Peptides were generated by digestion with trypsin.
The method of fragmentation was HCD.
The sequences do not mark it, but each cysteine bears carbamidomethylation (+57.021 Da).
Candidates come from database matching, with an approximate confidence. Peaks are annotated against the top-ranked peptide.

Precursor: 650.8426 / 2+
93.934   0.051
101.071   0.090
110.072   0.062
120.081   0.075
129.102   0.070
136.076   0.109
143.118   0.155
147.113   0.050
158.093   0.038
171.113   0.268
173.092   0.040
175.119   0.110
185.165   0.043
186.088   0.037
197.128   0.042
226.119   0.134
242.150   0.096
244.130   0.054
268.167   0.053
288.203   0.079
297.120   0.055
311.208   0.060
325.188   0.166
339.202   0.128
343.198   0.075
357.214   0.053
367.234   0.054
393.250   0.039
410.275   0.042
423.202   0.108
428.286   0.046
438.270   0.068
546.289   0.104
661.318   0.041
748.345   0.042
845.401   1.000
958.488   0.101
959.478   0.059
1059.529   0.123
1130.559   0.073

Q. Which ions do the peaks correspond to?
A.
175.119,y1
288.203,y2
546.289,y4
661.318,y5
748.345,y6
845.401,y7
423.202,y7++
958.488,y8
1059.529,y9
171.113,b2
242.150,b3
343.198,b4
158.093,y1-NH3
325.188,b4-H2O
438.270,b5-H2O
143.118,a2
173.092,internal AT
226.119,internal AAT-H2O
244.130,internal AAT
357.214,internal AATL

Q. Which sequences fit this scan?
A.
#1 VAATLPSDEELR	99%

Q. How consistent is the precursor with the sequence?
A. Taking 650.8408 as the calculated m/z, the error equals +2.8 ppm.